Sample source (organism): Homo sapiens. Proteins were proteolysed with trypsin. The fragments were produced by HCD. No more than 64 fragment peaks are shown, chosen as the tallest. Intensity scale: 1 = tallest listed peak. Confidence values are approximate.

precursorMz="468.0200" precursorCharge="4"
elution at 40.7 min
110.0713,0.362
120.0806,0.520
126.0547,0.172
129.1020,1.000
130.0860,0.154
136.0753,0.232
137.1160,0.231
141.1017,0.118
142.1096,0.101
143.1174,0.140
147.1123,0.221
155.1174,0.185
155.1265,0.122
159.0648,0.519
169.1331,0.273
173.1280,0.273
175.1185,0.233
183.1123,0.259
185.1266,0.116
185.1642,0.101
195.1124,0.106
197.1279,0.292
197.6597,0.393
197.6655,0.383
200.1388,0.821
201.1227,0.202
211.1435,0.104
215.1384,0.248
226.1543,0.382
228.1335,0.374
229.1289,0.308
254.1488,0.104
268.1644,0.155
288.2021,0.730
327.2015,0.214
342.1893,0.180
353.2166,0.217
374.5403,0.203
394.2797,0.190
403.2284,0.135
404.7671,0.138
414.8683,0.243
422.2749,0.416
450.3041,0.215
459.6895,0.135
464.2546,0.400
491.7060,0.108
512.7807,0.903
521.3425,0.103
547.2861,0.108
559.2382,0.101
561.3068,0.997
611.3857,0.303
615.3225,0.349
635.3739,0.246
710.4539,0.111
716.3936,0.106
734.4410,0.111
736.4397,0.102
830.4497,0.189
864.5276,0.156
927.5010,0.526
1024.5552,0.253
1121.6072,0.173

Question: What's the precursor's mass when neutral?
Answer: Subtract 1.00728 from the m/z and multiply the result by 4: 1868.051 Da.

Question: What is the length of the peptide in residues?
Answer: It has 17 residues.

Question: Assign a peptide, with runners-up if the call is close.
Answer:
1. NLVPKPVPPPSKPNAWK [0.90]

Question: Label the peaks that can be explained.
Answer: y1 +K at 147.11; y5 at 615.32; y7 +SK at 830.45; y8 +P at 927.50; y8^2 at 464.25; y9 +P at 1024.56; y9^2 at 512.78; y9^3 at 342.19; y10 +P at 1121.61; y10^2 at 561.31; y10^3 at 374.54; b2 +NL at 228.13; b3 +V at 327.20; y1-18 at 129.10; y1-17 at 130.09; b5-17^2 at 268.16; a2 at 200.14; internal-VPKP at 422.27

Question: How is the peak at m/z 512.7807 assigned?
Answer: That's y9^2 at m/z 512.7807, in other words the last 9 residues (PPSKPNAWK), charge 2+.

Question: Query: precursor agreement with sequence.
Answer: The calculated m/z is 468.0241, so the error is -8.7 ppm.

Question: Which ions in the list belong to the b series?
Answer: b2 and b3.

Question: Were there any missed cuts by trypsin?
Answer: None were missed.